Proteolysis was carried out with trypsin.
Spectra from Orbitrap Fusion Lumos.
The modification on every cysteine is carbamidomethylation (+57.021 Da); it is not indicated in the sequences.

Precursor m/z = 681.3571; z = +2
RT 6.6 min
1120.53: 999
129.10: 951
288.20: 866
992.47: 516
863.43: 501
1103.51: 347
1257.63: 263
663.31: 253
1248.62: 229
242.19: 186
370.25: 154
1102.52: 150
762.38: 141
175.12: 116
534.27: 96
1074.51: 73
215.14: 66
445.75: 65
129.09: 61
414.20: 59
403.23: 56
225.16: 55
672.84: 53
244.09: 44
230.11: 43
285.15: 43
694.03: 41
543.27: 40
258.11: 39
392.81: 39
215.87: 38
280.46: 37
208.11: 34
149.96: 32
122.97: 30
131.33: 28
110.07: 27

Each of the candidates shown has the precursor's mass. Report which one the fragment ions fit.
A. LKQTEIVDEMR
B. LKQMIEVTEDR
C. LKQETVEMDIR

The answer is LKQETVEMDIR, option C.

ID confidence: 99%
Fragment annotation:
y1: 175.12
b2-NH3: 225.16
internal QE-CO: 230.11
b2: 242.19
internal QE: 258.11
y2: 288.20
b3: 370.25
y3: 403.23
y4: 534.27
y5: 663.31
precursor-NH3++: 672.84
y6: 762.38
y7: 863.43
y8: 992.47
b9: 1074.51
y9-H2O: 1102.52
y9-NH3: 1103.51
y9: 1120.53
y10: 1248.62